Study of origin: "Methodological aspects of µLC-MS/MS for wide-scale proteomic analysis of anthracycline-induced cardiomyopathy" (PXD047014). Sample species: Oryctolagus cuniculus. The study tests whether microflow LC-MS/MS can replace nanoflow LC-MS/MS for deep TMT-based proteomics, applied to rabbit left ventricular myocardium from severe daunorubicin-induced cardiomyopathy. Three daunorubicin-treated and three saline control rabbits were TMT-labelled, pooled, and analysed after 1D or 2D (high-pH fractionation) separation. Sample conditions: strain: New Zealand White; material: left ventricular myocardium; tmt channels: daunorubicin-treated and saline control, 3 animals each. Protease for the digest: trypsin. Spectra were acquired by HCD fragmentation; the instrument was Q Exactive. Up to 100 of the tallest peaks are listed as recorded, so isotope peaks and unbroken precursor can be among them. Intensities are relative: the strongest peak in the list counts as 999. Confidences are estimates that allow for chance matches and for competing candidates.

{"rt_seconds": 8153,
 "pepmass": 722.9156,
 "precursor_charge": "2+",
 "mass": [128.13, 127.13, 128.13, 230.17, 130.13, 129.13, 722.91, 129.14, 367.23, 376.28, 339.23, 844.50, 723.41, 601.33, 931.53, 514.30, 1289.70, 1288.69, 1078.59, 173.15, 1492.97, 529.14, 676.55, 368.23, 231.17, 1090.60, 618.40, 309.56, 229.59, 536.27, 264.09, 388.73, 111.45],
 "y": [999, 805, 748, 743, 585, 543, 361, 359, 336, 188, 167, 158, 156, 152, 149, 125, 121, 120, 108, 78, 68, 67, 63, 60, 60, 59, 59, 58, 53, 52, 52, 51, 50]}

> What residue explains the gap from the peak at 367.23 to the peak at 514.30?
The residue matching the gap of 147.07 is phenylalanine (F), residue mass 147.07.

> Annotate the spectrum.
y1 +K[+229.1629]: 376.28
y3 +EL: 618.40
y5 +PE: 844.50
y6 +S: 931.53
y7 +F: 1078.59
b1 +[+229.1629]-H: 367.23
b2 +F: 514.30
b3 +S: 601.33
a1: 339.23
precursor++: 722.91
cleaved tag: 230.17
reporter ion: 127.13
reporter ion: 128.13
reporter ion: 128.13
reporter ion: 129.13
reporter ion: 129.14
reporter ion: 130.13
cleaved tag iso1: 231.17
b1 iso1: 368.23
precursor++ iso1: 723.41

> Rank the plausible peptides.
[+229.1629]-HFSPEELK[+229.1629]
Confidence in the match: confident